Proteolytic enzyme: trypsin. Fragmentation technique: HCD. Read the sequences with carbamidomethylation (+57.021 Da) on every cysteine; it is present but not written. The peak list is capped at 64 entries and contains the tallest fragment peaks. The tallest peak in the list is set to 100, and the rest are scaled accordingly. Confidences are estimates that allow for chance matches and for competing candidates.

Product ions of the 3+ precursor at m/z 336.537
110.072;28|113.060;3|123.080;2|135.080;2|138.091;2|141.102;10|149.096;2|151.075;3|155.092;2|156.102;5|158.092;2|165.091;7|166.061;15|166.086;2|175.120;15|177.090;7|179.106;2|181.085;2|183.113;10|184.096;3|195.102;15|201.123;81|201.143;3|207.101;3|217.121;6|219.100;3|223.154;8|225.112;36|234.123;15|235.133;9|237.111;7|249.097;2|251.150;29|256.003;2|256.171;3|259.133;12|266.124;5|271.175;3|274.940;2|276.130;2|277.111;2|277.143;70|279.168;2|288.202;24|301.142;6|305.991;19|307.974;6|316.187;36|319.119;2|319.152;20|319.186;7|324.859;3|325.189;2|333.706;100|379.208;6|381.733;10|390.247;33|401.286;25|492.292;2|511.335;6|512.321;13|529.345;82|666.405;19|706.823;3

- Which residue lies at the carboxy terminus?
  Arginine, i.e. R.

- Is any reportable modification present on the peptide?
  The answer is no.

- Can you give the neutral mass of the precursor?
  1006.589 Da [(m/z − 1.00728) × 3].

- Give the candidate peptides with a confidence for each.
  1) DLIHQLLR | 99%

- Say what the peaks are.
    175.12 y1
  288.20 y2
  401.29 y3
  529.35 y4
  666.41 y5
  333.71 y5²⁺
  390.25 y6²⁺
  158.09 y1-NH3
  271.18 y2-NH3
  511.34 y4-H2O
  512.32 y4-NH3
  325.19 y5-NH3²⁺
  381.73 y6-NH3²⁺
  201.12 a2
  223.15 int. IH-CO
  251.15 int. IH
  266.12 int. HQ
  379.21 int. IHQ
  492.29 int. LIHQ
  110.07 imm(H)

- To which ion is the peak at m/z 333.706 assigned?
  The signal at m/z 333.706 corresponds to y5²⁺, namely the last 5 residues (HQLLR), charge 2+.

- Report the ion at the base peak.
  The identity of the m/z 333.706 peak is y5²⁺: the last 5 residues (HQLLR), charge 2+.